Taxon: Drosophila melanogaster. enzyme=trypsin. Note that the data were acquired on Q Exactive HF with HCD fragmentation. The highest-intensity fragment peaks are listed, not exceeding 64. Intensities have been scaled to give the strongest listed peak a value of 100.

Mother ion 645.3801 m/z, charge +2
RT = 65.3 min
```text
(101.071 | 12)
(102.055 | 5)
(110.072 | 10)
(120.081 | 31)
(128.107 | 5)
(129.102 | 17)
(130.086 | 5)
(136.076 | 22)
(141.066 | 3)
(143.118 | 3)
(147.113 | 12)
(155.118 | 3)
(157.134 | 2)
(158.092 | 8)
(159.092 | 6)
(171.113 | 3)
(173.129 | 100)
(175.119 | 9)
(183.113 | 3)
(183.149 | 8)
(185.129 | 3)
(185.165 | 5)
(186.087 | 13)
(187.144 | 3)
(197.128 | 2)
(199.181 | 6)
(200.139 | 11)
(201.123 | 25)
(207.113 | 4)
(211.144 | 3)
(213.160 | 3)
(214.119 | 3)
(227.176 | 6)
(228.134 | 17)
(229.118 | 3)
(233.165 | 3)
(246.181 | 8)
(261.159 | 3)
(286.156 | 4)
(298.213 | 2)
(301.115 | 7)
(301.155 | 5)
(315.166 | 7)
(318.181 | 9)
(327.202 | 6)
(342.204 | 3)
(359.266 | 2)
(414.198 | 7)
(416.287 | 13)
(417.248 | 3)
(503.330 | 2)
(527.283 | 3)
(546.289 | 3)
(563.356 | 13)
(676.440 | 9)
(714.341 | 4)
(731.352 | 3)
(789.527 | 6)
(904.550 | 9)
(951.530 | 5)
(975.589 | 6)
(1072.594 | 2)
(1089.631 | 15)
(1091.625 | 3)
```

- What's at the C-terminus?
  Lysine, written K.

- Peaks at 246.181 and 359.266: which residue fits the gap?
  It works out to 113.085, which fits leucine or isoleucine (L/I) (residue mass 113.084).

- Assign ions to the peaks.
  120.081: imm. F | 129.102: y1-H2O | 130.086: y1-NH3 | 143.118: int(GI-CO) | 147.113: y1 | 158.092: int(NA-CO) | 171.113: int(GI) | 173.129: a2 | 183.113: b2-H2O | 185.165: int(IV-CO) | 186.087: int(NA) | 199.181: int(LL-CO) | 201.123: b2 | 213.160: int(IV) | 214.119: int(VN) | 227.176: int(LL) | 229.118: int(DL) | 233.165: int(LF-CO) | 246.181: y2 | 261.159: int(LF) | 301.115: int(NAD) | 315.166: b3 | 318.181: int(LFG) | 342.204: int(DLL) | 359.266: y3 | 414.198: int(NADL) | 416.287: y4 | 417.248: int(FGIV) | 563.356: y5 | 676.440: y6 | 789.527: y7 | 904.550: y8 | 975.589: y9 | 1089.631: y10

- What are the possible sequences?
  TVNADLLFGIVK - 0.99

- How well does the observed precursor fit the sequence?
  The m/z calculates to 645.3768, so the error is +5.1 ppm.

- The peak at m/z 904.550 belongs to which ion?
  You are looking at y8 at m/z 904.550, which corresponds to the last 8 residues (DLLFGIVK), charge 1+.

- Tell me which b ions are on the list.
  b2 and b3.